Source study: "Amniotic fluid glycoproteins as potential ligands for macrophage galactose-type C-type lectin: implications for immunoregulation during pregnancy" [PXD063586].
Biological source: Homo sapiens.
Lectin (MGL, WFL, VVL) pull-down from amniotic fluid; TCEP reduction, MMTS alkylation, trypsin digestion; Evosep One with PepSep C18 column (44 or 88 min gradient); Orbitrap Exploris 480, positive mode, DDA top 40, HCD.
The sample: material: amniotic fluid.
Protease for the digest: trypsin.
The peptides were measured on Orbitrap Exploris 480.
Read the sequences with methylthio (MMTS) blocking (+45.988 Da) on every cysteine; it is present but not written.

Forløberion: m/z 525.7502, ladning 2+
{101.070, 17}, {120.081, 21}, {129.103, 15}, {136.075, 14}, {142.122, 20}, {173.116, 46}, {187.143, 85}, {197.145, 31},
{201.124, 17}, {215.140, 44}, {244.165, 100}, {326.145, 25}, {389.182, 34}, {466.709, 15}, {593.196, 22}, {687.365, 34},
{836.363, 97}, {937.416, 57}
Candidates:
- ITCSGDALPK [90%]
Mods: only the fixed ones
Calculated mass: 1049.4886 Da
Explained intensity: 62%
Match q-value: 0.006
Observed mass: 1049.486 Da
Residues the ladder does not order: S4-L8, P9-K10
Marked peaks:
mz,ion
244.165,y2
836.363,y8
187.143,a2
937.416,y9
215.140,b2
687.365,y7
129.103,y1-H2O